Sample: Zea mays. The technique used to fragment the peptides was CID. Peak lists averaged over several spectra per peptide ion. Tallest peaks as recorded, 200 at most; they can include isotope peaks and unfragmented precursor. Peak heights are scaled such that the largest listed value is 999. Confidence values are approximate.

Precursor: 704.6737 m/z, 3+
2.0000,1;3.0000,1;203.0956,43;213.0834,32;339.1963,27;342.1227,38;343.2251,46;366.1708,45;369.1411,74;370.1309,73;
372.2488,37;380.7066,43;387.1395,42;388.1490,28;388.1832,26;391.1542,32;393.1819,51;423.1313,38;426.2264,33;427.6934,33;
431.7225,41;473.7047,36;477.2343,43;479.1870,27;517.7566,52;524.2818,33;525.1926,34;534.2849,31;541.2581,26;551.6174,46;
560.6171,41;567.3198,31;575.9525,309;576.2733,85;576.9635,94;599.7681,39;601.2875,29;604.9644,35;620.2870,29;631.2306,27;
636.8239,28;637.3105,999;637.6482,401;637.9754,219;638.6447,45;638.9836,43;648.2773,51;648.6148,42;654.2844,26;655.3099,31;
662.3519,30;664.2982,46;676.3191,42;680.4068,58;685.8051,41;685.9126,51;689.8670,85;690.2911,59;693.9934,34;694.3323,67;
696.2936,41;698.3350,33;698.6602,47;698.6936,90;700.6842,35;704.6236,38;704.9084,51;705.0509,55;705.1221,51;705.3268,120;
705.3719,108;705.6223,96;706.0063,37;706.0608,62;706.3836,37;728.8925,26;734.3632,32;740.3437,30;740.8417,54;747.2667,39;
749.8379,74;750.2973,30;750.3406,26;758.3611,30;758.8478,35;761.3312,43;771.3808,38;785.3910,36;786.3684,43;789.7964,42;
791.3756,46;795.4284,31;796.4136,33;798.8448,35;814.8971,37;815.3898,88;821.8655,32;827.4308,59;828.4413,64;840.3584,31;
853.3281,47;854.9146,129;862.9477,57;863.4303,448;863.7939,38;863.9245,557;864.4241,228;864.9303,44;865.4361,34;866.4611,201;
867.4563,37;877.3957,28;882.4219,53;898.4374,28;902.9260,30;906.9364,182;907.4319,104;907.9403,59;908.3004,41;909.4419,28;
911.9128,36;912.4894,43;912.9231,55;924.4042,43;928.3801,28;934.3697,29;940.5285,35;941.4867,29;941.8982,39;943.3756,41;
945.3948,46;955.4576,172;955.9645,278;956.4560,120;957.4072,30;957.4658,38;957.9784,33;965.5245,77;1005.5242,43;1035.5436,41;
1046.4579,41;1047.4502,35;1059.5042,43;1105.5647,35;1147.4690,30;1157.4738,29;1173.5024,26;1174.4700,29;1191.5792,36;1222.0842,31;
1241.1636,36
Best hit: SDPSPLQDFC(+57.02)VADIHSPVK
Chance of being right: 0.99
Modifications: carbamidomethylation on C10
Elemental formula: C92H142N24O31S
Theoretical neutral mass: 2110.9994 Da
Matched intensity: 51%
Bonds covered: 13 of 18
Order not fixed by the main ion series: S1-D2, F9-C10, H15-S16, P17-K19
Matched peaks: 339.1963 int. PLQ | 343.2251 y3 | 366.1708 int. DIH | 369.1411 b4-H2O | 387.1395 b4 | 391.1542 int. QDF | 423.1313 int. DFC(+57.02) | 426.2264 int. SPLQ | 567.3198 y5 | 601.2875 int. PLQDF | 604.9644 y16^3+ | 636.8239 y11^2+ | 637.3105 y17^3+ | 637.6482 y17^3+ iso1 | 637.9754 y17^3+ iso2 | 680.4068 y6 | 685.8051 y12-NH3^2+ | 694.3323 y12^2+ | 698.6602 parent-H2O^3+ | 749.8379 y13-NH3^2+ | 750.3406 y13-NH3^2+ iso1 | 758.3611 y13^2+ | 795.4284 y7 | 814.8971 y14^2+ | 840.3584 b8 | 854.9146 y15-NH3^2+ | 863.4303 y15^2+ | 863.9245 y15^2+ iso1 | 864.4241 y15^2+ iso2 | 864.9303 y15^2+ iso3 | 866.4611 y8 | 867.4563 y8 iso1 | 898.4374 y16-NH3^2+ | 906.9364 y16^2+ | 907.4319 y16^2+ iso1 | 907.9403 y16^2+ iso2 | 955.4576 y17^2+ | 955.9645 y17^2+ iso1 | 956.4560 y17^2+ iso2 | 965.5245 y9 | 1147.4690 b10